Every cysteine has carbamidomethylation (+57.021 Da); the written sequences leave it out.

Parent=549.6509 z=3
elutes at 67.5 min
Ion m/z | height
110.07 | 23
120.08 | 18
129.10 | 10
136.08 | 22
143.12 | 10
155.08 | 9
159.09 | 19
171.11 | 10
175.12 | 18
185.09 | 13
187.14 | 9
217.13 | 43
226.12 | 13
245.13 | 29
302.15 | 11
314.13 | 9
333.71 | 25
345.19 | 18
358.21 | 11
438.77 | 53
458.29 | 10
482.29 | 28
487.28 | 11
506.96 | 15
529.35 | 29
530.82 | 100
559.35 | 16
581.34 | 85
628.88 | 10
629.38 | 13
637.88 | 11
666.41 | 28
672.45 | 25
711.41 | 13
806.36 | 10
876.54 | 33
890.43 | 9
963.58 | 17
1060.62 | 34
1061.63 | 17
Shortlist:
1. AGPFLTPSPLHAVALR, confident
Modified residues: none; Monoisotopic mass: 1645.9304 Da; Share of listed intensity explained: 79%; Bonds covered: 10 of 15; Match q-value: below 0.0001; Source protein: Dapper homolog 3 (Dact3, Q0PHV7); Order taken from the database: A1-G2, P9-L10, A12-L15
Fragment assignments:
* 175.12 = y1
* 529.35 = y5
* 666.41 = y6
* 333.71 = y6(2+)
* 876.54 = y8
* 438.77 = y8(2+)
* 963.58 = y9
* 482.29 = y9(2+)
* 1060.62 = y10
* 530.82 = y10(2+)
* 581.34 = y11(2+)
* 637.88 = y12(2+)
* 711.41 = y13(2+)
* 506.96 = y14(3+)
* 226.12 = b3
* 628.88 = y12-H2O(2+)
* 629.38 = y12-NH3(2+)
* 143.12 = AV-CO internal
* 155.08 = GP internal
* 171.11 = AV internal
* 185.09 = PS internal
* 217.13 = PF-CO internal
* 245.13 = PF internal
* 302.15 = GPF internal
* 358.21 = PFL internal
* 110.07 = Imm-H
* 120.08 = Imm-F

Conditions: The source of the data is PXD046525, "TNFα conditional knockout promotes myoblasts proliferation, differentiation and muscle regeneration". Derived from Mus musculus. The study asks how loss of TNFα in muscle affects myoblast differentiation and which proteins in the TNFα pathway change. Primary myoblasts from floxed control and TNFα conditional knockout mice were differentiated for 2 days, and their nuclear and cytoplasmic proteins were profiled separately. Conditions of this sample: material: primary myoblasts; genotype: floxed control (Tnf flox); time: 2 days differentiation; extract: cytoplasmic protein fraction. Proteolysis was carried out with trypsin. Acquisition details: instrument Orbitrap Exploris 480, fragmentation HCD.